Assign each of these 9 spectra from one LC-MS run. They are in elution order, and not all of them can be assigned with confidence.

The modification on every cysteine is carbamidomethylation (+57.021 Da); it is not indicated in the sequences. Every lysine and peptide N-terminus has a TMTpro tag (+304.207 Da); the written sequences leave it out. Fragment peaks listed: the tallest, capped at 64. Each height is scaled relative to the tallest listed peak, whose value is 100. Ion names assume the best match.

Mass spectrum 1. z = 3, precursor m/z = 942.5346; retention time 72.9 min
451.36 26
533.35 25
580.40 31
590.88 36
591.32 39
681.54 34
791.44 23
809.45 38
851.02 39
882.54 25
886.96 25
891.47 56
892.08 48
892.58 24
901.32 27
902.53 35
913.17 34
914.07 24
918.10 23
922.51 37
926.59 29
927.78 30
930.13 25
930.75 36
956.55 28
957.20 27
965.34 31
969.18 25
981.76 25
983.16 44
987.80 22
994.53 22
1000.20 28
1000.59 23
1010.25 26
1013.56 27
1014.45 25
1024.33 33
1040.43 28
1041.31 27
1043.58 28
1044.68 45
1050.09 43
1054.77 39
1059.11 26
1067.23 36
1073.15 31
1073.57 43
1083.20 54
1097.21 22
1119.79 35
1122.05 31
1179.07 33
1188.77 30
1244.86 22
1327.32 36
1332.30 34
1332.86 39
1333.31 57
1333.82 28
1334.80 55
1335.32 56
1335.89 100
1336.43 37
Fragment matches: {"y1": 451.36, "y2": 580.40, "y3": 681.54, "y4": 809.45, "y5": 956.55, "y6": 1043.58, "b4++": 533.35, "b5++": 590.88, "b11++": 891.47, "b11-H2O++": 882.54, "b9++ or y4-H2O": 791.44}
Peptide: SIQKDVSQSSLSFQTEK selected as M+1
Est. probability: 70%
Competing matches: SIQKDVSQ(deam)SSLSFQTEK, probability 10%; something else, probability 20%
The extra dalton could be deamidation or an isotope peak.

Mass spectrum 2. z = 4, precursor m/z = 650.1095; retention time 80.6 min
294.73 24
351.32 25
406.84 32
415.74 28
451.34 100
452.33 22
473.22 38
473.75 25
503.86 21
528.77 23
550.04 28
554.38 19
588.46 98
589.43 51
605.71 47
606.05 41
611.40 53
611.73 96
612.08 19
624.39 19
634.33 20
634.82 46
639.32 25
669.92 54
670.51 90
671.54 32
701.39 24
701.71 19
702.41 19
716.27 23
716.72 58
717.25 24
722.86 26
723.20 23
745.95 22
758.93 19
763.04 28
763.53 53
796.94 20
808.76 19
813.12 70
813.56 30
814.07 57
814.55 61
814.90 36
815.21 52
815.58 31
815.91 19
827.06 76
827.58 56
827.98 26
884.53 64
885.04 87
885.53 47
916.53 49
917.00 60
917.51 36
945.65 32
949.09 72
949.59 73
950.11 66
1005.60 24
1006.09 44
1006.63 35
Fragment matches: {"y1": 451.34, "y2": 588.46, "y2++": 294.73, "y3": 701.39, "y3++": 351.32, "y4++": 415.74, "y5": 945.65, "y9++": 745.95, "b6": 1006.63, "b6++": 503.86, "b7++": 554.38, "b8++": 634.82, "b9++": 669.92, "b10++": 763.04, "b11++": 827.06, "b12++": 884.53, "b13++": 949.09, "b14++": 1005.60, "y1 isotope": 452.33}
Peptide: RGYVLITCAWQN(deam)EIHK
Est. probability: 95%
Mods: deamidation on N12
Error: +0.3 ppm

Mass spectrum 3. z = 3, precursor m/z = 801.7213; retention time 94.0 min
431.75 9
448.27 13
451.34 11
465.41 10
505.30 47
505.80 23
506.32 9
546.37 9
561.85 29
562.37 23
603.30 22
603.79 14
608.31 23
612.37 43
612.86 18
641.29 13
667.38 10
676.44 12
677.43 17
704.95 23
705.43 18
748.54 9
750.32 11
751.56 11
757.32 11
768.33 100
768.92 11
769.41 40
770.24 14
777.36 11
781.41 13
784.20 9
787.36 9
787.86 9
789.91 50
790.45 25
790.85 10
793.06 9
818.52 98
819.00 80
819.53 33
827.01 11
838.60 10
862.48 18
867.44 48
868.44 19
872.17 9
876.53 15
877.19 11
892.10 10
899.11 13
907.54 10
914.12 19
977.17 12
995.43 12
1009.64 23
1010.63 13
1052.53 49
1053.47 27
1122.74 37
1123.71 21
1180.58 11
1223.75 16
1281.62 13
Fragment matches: {"y4": 448.27, "y5": 608.31, "y6": 768.33, "y7": 867.44, "y8": 995.43, "y9": 1052.53, "y10": 1180.58, "y11": 1281.62, "y11++": 641.29, "b3": 546.37, "b4": 677.43, "b5": 748.54, "b6": 862.48, "b7": 1009.64, "b8": 1122.74, "b9": 1223.75, "b9++": 612.37, "b10++": 676.44, "b11++": 704.95, "b12++": 768.92, "b13++": 818.52, "y6-H2O": 750.32, "y7 isotope": 868.44, "b7 isotope": 1010.63, "y9 isotope": 1053.47, "b8 isotope": 1123.71}
Peptide: GALMANFLTQGQVCCN(deam)GTR
Est. probability: 90%
Mods: deamidation on N16
Error: -1.9 ppm
From protein: 4-trimethylaminobutyraldehyde dehydrogenase (ALDH9A1, G7MF77)
Position in protein: 299-317
Protein's organism: Macaca mulatta

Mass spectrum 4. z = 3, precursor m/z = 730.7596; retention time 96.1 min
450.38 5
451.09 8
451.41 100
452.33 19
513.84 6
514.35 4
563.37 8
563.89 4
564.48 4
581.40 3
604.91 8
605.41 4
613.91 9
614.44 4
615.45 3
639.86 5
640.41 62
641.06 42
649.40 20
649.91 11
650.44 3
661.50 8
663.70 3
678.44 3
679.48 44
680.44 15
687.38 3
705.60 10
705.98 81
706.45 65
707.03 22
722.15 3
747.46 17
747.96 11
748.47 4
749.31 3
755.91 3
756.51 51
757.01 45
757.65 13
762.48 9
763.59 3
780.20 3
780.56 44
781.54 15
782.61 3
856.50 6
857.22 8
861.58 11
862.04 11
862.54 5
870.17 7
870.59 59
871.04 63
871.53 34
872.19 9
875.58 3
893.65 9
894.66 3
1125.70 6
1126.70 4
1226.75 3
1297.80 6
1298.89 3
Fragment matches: {"y1": 451.41, "y3": 679.48, "y4": 780.56, "y5": 893.65, "y13++": 862.04, "b2": 581.40, "b7": 1125.70, "b8": 1226.75, "b8++": 613.91, "b9": 1297.80, "b9++": 649.40, "b10++": 705.98, "b11++": 756.51, "b13++": 870.59, "y3-H2O": 661.50, "y4-H2O": 762.48, "y5-H2O": 875.58, "b8-H2O++": 604.91, "b9-H2O++": 640.41, "b11-H2O++": 747.46, "b13-H2O++": 861.58, "b7++ or b2-H2O": 563.37, "y1 isotope": 452.33, "y3 isotope": 680.44, "y4 isotope": 781.54, "y5 isotope": 894.66, "b7 isotope": 1126.70, "b9 isotope": 1298.89}
Peptide: YLGPQYVTAITN(deam)LK
Est. probability: 98%
Mods: deamidation on N12
Error: -1.1 ppm

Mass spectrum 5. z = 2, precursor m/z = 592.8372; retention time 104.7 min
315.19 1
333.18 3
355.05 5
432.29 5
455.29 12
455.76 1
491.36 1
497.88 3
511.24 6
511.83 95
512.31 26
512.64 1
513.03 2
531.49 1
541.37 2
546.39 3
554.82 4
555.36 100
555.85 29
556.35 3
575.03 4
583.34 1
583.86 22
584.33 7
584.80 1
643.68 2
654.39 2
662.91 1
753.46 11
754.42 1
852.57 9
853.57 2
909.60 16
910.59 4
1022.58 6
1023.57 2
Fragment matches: {"y4": 333.18, "y5": 432.29, "b1": 491.36, "b2": 654.39, "b3": 753.46, "b4": 852.57, "b5": 909.60, "b6": 1022.58, "y4-H2O": 315.19, "prec-H2O++": 583.86, "b3 isotope": 754.42, "b4 isotope": 853.57, "b5 isotope": 910.59, "b6 isotope": 1023.57}
Peptide: WYVVGLSG
Est. probability: 99%
Mods: only the fixed ones
Error: +3.1 ppm

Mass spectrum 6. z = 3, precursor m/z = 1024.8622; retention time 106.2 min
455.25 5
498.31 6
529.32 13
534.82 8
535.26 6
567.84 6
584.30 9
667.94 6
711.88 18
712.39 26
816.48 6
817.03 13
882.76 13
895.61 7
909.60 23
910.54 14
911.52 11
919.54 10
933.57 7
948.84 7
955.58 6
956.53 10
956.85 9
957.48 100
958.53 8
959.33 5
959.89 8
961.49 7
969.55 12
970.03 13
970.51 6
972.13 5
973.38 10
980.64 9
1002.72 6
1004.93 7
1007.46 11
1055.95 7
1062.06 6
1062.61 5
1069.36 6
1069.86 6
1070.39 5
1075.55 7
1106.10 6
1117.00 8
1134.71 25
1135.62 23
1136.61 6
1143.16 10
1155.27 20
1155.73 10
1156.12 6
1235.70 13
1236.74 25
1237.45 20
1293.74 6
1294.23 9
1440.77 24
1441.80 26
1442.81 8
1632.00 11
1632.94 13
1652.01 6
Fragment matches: {"y5": 529.32, "y9": 909.60, "y9++": 455.25, "y11": 1134.71, "y11++": 567.84, "y12": 1235.70, "y15": 1632.00, "y15++": 816.48, "y19++": 1002.72, "b5": 955.58, "b6++": 534.82, "b10": 1440.77, "b14++": 969.55, "b12-H2O": 1632.94, "y9 isotope": 910.54, "b10 isotope": 1441.80}
Peptide: DFCNNLVTTAPLWTPQPPADPGSLR selected as M+1
Est. probability: 50%
Competing matches: DFCN(deam)NLVTTAPLWTPQPPADPGSLR, probability 20%; DFCNN(deam)LVTTAPLWTPQPPADPGSLR, probability 15%; something else, probability 15%

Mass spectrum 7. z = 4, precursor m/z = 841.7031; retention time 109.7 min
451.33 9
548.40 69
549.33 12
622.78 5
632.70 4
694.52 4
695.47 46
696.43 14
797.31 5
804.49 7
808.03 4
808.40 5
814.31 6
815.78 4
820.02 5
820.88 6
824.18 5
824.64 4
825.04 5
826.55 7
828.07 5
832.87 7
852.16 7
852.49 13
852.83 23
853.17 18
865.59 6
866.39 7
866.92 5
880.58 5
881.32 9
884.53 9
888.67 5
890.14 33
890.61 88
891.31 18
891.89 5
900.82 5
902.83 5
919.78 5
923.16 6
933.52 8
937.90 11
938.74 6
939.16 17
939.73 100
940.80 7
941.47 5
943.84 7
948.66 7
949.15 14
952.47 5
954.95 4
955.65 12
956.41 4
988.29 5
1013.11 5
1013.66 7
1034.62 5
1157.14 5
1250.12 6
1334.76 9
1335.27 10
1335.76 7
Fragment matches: {"y1": 451.33, "y2": 548.40, "y3": 695.47, "y4": 808.40, "y5": 865.59, "b4": 804.49, "b11++": 948.66, "b12++": 1013.11, "b18++": 1334.76, "y6-NH3": 1034.62, "b11-H2O++": 939.73, "y2 isotope": 549.33, "y3 isotope": 696.43}
Peptide: LCIIAECGELKEGDDWGIFPK selected as M+1
Est. probability: 90%
Mods: only the fixed ones

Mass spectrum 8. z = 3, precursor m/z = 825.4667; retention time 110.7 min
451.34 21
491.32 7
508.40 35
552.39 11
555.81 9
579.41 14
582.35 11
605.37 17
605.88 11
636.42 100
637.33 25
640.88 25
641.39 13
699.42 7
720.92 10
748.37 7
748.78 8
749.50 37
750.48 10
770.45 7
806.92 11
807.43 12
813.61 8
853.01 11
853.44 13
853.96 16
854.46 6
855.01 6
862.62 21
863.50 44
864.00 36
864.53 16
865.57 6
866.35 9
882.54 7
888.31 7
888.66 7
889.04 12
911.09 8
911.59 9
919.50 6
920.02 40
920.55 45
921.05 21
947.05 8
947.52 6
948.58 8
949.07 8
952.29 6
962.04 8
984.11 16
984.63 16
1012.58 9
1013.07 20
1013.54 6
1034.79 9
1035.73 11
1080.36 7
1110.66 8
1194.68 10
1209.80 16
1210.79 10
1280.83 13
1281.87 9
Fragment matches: {"y1": 451.34, "y2": 508.40, "y3": 579.41, "y4": 636.42, "y5": 749.50, "y6": 862.62, "y8": 1034.79, "y9": 1194.68, "b5": 882.54, "b7": 1110.66, "b8": 1209.80, "b9": 1280.83, "b9++": 640.88, "b10++": 720.92, "b12++": 806.92, "b13++": 863.50, "b14++": 920.02, "b15++": 948.58, "b16++": 984.11, "b17++": 1012.58, "b14-H2O++": 911.09, "y4 isotope": 637.33, "y5 isotope": 750.48, "b8 isotope": 1210.79, "b9 isotope": 1281.87}
Peptide: SLTLYVEVACN(deam)GLLGAGK
Est. probability: 90%
Mods: deamidation on N11
Error: +1.4 ppm
From protein: Alpha-mannosidase 2C1 (MAN2C1, I0FGW0)
Position in protein: 141-158
Protein's organism: Macaca mulatta

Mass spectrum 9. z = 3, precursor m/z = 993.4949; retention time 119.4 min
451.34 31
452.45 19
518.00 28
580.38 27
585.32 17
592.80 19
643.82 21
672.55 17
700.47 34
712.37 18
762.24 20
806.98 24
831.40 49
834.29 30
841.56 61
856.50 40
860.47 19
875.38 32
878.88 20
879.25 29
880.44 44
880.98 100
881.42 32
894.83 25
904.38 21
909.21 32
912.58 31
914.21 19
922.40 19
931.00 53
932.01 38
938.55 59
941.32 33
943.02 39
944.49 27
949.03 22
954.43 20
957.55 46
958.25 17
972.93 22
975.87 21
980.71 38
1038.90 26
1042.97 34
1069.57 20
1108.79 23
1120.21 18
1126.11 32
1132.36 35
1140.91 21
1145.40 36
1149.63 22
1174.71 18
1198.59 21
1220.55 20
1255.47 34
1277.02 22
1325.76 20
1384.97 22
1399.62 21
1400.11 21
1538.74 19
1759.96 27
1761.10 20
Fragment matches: {"y1": 451.34, "y2": 580.38, "y4": 841.56, "y12++": 904.38, "b5": 912.58, "b9": 1399.62, "b9++": 700.47, "b11++": 831.40, "b12++": 880.98, "b15++": 1069.57, "b16++": 1149.63}
Peptide: ESIMFMQN(deam)LDFVTEFCTEK
Est. probability: 65%
Competing matches: ESIMFMQ(deam)NLDFVTEFCTEK, probability 10%; something else, probability 25%

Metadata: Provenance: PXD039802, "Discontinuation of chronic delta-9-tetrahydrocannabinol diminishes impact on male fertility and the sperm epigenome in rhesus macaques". The origin of the sample is Macaca mulatta. Sample details: run type: fraction series; material: seminal fluid; mixed conditions: pre-THC, moderate THC, heavy THC and post-discontinuation samples plus pooled reference. The protease here was trypsin. Tandem mass spectra were obtained on Orbitrap Fusion. Low-resolution MS/MS; allow 0.5 m/z on fragment masses.